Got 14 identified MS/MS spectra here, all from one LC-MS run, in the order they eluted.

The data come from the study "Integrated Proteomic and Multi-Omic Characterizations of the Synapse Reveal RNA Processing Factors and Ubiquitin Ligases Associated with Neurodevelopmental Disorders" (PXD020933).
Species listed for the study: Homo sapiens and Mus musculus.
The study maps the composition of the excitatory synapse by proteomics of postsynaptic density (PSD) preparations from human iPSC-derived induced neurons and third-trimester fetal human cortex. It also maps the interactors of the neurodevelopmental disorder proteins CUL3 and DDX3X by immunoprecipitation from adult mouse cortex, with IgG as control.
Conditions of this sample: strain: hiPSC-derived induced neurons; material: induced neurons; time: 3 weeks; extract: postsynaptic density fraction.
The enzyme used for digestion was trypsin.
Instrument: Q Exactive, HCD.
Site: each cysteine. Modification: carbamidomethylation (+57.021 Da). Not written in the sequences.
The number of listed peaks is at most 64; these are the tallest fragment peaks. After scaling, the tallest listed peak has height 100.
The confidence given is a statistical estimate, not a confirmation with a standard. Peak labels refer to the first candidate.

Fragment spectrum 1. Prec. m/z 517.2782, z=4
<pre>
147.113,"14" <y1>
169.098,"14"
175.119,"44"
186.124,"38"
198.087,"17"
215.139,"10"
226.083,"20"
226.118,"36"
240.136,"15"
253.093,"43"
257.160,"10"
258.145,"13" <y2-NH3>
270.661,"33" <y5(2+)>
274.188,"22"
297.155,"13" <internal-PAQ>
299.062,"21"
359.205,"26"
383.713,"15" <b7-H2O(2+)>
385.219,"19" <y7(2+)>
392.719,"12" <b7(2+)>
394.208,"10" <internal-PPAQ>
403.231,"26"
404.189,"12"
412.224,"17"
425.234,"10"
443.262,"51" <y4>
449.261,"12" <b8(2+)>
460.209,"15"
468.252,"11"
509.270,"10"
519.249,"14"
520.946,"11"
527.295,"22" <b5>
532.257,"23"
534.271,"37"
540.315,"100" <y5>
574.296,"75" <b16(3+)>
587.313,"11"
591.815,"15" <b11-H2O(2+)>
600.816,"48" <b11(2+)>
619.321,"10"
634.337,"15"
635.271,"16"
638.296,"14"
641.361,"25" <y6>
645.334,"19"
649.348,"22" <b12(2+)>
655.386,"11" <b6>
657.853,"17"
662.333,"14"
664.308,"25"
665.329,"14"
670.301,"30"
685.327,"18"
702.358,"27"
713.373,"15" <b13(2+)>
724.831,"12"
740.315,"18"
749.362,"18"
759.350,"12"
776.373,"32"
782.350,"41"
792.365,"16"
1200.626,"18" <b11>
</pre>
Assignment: AIRGEKELSSEPQTPPAQK
Match confidence: confident, 99%
Modifications: none; Mass error: +1.6 ppm; Measured neutral mass: 2065.084 Da
Another precursor seems to contribute: KQQM[Oxidation]LENQMEVR, 3+, precursor 517.25. Ions: y1 175.119, b2 257.160, y2 274.188, y3 403.231, b4 532.257, y4 534.271, y5 662.333, y6 776.373

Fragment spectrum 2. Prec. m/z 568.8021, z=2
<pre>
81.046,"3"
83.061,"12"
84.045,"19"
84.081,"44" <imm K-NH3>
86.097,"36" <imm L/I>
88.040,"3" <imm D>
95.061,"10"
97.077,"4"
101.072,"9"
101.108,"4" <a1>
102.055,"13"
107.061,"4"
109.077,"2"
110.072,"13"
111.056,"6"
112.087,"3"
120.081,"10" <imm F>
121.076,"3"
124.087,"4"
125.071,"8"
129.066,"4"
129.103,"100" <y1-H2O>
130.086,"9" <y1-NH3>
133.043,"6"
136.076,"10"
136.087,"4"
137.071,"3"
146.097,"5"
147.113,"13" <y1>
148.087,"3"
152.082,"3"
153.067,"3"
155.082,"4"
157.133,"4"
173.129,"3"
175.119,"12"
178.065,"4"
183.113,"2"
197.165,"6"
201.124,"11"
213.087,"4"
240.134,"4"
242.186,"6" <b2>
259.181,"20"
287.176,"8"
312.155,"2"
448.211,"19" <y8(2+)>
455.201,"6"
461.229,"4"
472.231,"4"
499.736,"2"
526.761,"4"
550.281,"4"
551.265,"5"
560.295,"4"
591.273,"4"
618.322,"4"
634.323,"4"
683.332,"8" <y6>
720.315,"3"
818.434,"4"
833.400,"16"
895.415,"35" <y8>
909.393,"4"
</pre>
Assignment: KLPDSNSFTK
Match confidence: probable, 90%
Modifications: none; Mass error: +2.0 ppm; Measured neutral mass: 1135.590 Da

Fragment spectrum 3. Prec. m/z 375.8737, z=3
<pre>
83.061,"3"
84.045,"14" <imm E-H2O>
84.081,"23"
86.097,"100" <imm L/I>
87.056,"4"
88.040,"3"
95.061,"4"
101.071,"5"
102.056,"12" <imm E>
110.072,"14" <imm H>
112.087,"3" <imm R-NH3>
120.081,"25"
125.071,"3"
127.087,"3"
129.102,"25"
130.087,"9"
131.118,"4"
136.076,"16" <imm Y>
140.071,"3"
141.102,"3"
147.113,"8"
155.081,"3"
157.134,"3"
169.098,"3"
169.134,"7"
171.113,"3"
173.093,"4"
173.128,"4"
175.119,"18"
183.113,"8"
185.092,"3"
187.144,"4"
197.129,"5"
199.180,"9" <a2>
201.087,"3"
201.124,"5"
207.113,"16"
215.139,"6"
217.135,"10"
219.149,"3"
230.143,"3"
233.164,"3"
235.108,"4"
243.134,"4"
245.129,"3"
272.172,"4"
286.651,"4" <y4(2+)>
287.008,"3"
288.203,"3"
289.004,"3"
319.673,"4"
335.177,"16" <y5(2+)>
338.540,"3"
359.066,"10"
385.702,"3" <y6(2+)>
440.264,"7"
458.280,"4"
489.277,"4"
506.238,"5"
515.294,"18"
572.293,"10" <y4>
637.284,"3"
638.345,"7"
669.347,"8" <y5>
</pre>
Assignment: IIETPPHRY
Match confidence: probable, 90%
Modifications: none; Mass error: +1.3 ppm; Measured neutral mass: 1124.599 Da

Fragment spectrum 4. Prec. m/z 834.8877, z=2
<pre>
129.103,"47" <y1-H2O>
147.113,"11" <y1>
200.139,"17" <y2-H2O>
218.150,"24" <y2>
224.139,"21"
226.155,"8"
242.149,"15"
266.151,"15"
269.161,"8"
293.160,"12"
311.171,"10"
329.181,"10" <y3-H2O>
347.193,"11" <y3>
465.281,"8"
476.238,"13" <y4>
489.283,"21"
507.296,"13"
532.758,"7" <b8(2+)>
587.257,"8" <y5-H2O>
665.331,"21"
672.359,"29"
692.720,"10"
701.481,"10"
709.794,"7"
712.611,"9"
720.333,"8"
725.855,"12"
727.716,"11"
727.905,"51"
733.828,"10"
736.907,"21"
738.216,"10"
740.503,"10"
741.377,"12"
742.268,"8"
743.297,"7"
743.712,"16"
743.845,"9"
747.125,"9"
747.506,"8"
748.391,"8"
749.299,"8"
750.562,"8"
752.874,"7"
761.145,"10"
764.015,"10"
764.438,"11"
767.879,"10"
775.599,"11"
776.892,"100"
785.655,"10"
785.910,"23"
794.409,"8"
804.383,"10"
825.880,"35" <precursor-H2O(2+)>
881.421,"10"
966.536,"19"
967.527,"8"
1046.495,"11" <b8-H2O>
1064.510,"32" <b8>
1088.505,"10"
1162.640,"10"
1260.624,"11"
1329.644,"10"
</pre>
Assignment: KCSRQQEFEEEAK
Match confidence: probable, 90%
Modifications: only the fixed ones; Mass error: +2.1 ppm; Measured neutral mass: 1667.761 Da

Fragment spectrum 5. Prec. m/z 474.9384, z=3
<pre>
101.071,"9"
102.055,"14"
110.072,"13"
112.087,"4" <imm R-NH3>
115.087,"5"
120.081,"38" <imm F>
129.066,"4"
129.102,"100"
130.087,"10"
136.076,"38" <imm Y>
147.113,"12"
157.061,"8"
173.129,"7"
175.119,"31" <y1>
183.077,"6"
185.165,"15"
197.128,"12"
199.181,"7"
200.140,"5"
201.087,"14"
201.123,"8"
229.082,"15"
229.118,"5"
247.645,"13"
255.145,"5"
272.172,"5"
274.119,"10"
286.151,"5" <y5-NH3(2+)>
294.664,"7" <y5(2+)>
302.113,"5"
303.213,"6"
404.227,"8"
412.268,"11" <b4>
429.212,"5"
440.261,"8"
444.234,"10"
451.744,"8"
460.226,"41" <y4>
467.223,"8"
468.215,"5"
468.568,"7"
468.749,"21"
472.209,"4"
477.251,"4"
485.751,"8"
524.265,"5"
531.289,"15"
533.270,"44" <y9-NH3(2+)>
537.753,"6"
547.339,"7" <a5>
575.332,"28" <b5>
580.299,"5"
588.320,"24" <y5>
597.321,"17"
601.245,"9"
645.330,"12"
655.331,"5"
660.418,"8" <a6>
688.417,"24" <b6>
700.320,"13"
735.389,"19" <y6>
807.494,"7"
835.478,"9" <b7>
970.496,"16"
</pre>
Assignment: RIAAYLFKGNNR
Match confidence: confident, 99%
Modifications: none; Mass error: +3.0 ppm; Measured neutral mass: 1421.793 Da

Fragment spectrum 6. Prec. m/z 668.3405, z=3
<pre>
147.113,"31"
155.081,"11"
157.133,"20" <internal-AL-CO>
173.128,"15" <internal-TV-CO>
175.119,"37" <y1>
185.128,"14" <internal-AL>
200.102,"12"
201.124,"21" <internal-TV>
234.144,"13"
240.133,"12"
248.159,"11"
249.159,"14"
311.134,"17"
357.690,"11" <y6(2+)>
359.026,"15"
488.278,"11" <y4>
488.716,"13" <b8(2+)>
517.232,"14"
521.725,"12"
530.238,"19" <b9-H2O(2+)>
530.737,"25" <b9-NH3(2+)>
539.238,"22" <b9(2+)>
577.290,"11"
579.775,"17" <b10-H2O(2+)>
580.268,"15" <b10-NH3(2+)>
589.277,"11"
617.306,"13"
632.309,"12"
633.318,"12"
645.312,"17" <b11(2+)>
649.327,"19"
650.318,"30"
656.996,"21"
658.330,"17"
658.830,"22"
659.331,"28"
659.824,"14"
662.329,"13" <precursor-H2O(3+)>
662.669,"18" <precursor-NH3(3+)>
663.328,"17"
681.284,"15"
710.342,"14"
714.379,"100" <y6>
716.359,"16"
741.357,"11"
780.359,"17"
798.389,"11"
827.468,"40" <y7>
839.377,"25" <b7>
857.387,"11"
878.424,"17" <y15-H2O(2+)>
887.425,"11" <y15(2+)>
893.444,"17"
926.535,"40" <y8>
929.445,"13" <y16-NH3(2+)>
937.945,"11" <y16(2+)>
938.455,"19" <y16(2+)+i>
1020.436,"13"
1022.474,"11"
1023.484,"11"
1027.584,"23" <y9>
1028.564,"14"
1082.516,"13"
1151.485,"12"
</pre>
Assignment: KTCAYTNHTVLPEALER
Match confidence: confident, 99%
Modifications: only the fixed ones; Mass error: +2.7 ppm; Measured neutral mass: 2002.000 Da

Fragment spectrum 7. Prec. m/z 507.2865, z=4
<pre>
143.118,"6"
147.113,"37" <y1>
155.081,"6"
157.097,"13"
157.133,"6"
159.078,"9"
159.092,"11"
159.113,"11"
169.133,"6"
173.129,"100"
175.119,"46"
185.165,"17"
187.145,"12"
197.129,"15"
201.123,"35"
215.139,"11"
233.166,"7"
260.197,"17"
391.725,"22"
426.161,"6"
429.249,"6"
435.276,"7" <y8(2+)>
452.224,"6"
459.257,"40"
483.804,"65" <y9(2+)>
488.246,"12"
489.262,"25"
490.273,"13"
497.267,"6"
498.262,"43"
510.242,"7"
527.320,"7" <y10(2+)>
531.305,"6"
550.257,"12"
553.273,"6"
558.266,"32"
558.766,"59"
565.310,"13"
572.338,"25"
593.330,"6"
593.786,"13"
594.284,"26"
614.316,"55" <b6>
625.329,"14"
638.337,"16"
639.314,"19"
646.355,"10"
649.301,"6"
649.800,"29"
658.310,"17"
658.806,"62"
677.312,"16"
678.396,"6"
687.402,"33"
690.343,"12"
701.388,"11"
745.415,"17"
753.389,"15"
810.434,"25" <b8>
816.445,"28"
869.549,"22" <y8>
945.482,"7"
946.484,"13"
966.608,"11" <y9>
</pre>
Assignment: KLEEGGPVYSPPAEVVVKK
Match confidence: probable, 90%
Modifications: none; Mass error: +1.1 ppm; Measured neutral mass: 2025.117 Da
Another precursor seems to contribute: KSTAALEEDAQILK, 3+, precursor 506.28. Ions: y2 260.197, b5 459.257, b6 572.338, y6 687.402, b7 701.388, y7 816.445

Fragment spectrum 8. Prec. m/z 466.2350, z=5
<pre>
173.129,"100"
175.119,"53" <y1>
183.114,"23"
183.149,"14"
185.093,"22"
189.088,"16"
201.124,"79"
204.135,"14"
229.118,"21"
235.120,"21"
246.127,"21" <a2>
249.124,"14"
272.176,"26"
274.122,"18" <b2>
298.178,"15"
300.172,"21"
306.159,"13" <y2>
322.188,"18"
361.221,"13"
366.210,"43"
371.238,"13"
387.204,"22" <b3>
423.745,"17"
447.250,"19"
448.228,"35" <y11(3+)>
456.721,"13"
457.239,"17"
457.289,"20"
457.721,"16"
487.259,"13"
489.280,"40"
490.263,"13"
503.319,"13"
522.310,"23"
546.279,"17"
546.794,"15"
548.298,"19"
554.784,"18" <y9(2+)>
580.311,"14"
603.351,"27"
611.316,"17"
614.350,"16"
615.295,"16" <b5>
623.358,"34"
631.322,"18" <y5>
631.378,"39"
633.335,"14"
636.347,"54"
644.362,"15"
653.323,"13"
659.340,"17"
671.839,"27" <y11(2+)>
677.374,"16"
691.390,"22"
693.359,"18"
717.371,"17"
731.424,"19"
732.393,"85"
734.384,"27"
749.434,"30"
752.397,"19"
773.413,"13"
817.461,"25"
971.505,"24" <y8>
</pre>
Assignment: CLLNNADLAPHHPKDPVEMR
Match confidence: probable, 90%
Modifications: only the fixed ones; Mass error: +3.2 ppm; Measured neutral mass: 2326.139 Da

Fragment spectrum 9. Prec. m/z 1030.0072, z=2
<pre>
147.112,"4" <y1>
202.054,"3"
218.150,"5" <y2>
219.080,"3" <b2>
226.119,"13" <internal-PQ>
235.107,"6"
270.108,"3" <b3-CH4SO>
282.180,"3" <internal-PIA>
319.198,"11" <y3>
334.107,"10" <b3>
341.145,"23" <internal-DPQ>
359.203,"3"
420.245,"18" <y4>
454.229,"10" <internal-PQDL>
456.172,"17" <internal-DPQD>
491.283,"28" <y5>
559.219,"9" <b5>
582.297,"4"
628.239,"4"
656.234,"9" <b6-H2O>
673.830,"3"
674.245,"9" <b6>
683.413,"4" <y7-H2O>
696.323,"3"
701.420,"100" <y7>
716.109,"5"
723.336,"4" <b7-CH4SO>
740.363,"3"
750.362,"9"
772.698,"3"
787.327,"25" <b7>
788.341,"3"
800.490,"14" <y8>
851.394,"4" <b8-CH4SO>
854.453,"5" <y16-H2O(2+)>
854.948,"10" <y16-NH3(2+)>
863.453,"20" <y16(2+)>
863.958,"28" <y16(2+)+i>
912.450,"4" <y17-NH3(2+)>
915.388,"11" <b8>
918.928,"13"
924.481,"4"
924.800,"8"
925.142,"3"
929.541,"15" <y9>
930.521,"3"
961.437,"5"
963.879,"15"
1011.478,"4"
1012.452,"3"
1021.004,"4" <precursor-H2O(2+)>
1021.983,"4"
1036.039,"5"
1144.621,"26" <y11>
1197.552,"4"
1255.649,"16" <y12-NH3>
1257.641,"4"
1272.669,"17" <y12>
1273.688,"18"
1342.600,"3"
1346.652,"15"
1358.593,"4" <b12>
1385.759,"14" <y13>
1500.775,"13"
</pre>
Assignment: AM[Oxidation]DPQDLQNTEVPIATTAK
Match confidence: confident, 99%
Modifications: oxidation on M2; Mass error: +2.9 ppm; Measured neutral mass: 2058.000 Da

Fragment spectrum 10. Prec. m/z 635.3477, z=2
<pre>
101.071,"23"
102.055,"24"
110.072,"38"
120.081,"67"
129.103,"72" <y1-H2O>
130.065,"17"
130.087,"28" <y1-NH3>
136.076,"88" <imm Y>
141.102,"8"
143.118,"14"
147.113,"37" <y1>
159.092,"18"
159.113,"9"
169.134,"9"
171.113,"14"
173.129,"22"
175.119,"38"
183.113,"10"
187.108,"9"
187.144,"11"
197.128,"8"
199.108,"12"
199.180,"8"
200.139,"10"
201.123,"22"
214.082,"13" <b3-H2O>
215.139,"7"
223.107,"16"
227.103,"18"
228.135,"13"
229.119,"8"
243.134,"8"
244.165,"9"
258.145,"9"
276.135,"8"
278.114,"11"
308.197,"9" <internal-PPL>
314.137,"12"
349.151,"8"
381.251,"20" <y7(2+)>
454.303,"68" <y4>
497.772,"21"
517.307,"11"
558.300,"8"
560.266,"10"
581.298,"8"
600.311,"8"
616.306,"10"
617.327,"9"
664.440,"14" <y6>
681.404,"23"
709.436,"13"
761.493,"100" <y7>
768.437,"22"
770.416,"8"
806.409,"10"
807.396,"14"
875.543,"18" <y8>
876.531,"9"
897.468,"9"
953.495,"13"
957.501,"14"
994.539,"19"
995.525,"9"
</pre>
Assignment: GSSYNPPLPPLK
Match confidence: probable, 90%
Modifications: none; Mass error: +3.4 ppm; Measured neutral mass: 1268.681 Da

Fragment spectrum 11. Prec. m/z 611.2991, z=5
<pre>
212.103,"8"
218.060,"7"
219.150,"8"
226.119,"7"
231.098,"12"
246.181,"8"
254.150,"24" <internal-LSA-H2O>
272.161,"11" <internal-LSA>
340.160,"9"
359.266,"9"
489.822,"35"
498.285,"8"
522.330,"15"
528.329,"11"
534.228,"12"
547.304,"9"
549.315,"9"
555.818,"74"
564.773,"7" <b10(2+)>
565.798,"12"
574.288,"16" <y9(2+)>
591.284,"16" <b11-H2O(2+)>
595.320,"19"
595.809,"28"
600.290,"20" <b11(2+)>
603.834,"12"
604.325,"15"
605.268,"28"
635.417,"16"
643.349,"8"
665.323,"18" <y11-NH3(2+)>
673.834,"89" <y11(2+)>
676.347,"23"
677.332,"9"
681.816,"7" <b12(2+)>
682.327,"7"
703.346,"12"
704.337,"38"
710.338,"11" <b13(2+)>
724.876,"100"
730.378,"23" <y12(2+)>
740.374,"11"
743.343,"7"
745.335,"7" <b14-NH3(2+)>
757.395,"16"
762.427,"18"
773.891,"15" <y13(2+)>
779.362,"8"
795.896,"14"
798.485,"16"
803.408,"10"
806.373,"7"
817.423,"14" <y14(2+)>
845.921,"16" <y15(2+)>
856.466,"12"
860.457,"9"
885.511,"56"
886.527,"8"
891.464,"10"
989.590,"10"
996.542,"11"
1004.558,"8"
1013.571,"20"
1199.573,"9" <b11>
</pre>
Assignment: KHEALM[Oxidation]SDLSAYGSSIQALREQAQSCR
Match confidence: probable, 90%
Modifications: oxidation on M6; Mass error: +2.9 ppm; Measured neutral mass: 3051.459 Da

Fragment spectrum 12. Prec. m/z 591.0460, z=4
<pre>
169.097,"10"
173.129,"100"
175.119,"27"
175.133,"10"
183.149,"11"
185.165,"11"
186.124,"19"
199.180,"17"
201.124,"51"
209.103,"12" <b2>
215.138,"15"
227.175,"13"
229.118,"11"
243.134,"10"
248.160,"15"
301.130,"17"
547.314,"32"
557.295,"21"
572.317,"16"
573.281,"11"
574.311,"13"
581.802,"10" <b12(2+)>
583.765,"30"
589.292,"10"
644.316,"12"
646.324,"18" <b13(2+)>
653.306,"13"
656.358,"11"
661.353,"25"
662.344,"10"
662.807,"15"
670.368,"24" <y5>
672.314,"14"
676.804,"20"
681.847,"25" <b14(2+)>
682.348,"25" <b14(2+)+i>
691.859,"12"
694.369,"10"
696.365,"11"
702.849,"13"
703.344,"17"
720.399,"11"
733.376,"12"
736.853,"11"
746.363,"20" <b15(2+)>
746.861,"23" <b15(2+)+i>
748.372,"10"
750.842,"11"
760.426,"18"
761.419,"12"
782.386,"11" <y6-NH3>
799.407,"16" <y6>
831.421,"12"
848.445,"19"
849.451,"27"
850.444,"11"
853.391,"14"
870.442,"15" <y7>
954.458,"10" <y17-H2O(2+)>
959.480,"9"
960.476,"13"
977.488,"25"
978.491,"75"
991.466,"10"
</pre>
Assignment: HAGGLGLAEREAEAEAEGYFRK
Match confidence: probable, 90%
Modifications: none; Mass error: +1.7 ppm; Measured neutral mass: 2360.155 Da

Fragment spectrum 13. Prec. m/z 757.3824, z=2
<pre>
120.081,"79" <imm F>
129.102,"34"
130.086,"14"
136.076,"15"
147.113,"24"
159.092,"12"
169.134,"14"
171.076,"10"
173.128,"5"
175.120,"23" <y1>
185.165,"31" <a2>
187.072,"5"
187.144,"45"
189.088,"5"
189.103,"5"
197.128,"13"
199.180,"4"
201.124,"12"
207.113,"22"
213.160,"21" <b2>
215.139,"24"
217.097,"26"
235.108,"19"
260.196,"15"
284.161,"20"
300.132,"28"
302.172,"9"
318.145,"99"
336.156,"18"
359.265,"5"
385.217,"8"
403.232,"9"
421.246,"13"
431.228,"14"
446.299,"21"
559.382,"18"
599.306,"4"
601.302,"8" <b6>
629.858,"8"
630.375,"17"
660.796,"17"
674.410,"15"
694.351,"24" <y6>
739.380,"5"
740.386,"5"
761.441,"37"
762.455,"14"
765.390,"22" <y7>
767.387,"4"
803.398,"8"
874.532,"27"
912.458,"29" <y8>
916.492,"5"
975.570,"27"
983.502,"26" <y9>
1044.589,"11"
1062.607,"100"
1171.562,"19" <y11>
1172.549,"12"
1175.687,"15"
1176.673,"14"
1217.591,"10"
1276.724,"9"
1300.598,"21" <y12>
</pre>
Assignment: VLEGMAFAGFVSER selected as M+1
Match confidence: probable, 90%
Modifications: none; Measured neutral mass: 1512.750 Da (M+1 peak)
Another precursor seems to contribute: FSTISTLSDISVLK, 2+, precursor 755.92. Ions: y1 147.113, b2 235.108, y2 260.196, b3 336.156, y3 359.265, y4 446.299, y5 559.382, y6 674.410, y7 761.441, y9 975.570, y10 1062.607, y11 1175.687

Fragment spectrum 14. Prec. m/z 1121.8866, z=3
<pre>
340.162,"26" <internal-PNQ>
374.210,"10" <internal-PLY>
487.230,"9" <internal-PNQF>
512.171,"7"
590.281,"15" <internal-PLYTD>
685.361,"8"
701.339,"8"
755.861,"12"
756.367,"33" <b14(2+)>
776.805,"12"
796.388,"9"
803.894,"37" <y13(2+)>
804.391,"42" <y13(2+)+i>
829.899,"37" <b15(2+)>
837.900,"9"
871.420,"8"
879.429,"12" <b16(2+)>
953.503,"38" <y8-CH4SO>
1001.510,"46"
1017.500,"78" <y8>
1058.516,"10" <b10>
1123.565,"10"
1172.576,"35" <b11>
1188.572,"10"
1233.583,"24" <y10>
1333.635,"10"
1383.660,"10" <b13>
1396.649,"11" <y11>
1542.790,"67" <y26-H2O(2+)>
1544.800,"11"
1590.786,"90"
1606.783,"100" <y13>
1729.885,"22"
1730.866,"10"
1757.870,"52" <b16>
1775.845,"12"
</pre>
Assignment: SSSGMPIRIENPNQFVPLYTDPQEVLEM[Oxidation]R
Match confidence: probable, 90%
Modifications: oxidation on M28; Mass error: +3.1 ppm; Measured neutral mass: 3362.638 Da